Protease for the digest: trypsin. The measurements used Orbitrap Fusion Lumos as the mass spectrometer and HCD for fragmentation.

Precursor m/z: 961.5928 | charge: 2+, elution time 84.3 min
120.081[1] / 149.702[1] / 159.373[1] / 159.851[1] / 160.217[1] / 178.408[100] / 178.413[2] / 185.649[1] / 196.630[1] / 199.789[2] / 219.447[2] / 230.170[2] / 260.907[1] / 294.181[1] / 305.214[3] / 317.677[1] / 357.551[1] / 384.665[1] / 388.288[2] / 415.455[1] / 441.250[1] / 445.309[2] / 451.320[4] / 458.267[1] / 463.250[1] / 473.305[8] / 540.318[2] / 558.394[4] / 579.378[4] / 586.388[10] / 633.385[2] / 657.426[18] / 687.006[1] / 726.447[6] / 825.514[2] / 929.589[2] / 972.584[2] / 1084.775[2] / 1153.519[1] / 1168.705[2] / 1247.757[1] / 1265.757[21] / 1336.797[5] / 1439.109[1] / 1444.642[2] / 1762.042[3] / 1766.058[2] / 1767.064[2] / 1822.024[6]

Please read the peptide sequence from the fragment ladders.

A neutral mass of 1921.171 Da follows from the precursor at m/z 961.5928 with charge 2+.

y series from the C-terminal end, starting value H2O + H+ (19.018):
y1 451.320: +432.302 = K(+304.21)
y2 579.378: +128.058 = Q
y3 726.447: +147.069 = F
y4 825.514: +99.067 = V
y5 972.584: +147.070 = F
y7 1168.705: +196.121 = tentatively P + V, order unknown
y8 1265.757: +97.052 = P
y9 1336.797: +71.040 = A
Last y ion to whole peptide (MH+): 585.38 = a gap, left open

We read the b series from the N-terminus, starting from a proton (1.007):
b2 473.305: +472.298 = tentatively A + P, after taking off the terminal +304.21, order unknown
b3 586.388: +113.083 = L/I
b4 657.426: +71.038 = A

Combined: [gap 472.298]LAP[gap 196.121]FVFQK[TMTpro]. These steps give only the mass of each gap. L stands for leucine or isoleucine, which have the same mass.

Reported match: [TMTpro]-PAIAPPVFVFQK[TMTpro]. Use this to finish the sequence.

472.298: [TMTpro]-PA, 472.297 by calculation
196.121: PV, 196.121 by calculation
Peptide mass: 1921.169 Da (calculated).

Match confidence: high
Matched peaks: 451.320 = y1 | 579.378 = y2 | 726.447 = y3 | 825.514 = y4 | 972.584 = y5 | 1168.705 = y7 | 1265.757 = y8 | 633.385 = y8(2+) | 1336.797 = y9 | 473.305 = b2 | 586.388 = b3 | 657.426 = b4 | 445.309 = a2 | 558.394 = a3 | 294.181 = internal PPV | 441.250 = internal PPVF | 540.318 = internal PPVFV | 120.081 = immonium F | 305.214 = cleaved tag